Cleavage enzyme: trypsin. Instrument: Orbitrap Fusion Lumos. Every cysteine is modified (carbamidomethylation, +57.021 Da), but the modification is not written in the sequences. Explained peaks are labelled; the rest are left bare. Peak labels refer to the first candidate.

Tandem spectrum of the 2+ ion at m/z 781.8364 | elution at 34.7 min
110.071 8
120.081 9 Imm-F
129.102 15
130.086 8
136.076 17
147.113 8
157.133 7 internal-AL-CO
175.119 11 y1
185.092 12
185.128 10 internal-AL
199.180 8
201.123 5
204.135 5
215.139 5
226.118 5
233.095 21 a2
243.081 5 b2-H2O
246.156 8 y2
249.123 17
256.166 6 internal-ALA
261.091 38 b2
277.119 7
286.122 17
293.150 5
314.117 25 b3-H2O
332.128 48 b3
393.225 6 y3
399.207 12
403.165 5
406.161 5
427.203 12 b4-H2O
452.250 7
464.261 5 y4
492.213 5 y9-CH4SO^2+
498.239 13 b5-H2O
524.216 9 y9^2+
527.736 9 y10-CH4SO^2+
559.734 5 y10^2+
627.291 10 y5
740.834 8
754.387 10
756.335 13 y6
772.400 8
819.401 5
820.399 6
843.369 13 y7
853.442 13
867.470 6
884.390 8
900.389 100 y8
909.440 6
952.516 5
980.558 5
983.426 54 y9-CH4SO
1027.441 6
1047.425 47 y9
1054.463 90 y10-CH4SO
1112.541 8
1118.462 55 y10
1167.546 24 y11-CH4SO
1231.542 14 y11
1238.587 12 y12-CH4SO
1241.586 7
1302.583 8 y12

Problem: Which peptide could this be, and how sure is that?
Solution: EMALAM(+15.99)GSEM(+31.99)AFAR
Estimated confidence: 90%

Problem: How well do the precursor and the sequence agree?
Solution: The calculated m/z is 781.8360, so the error is +0.5 ppm.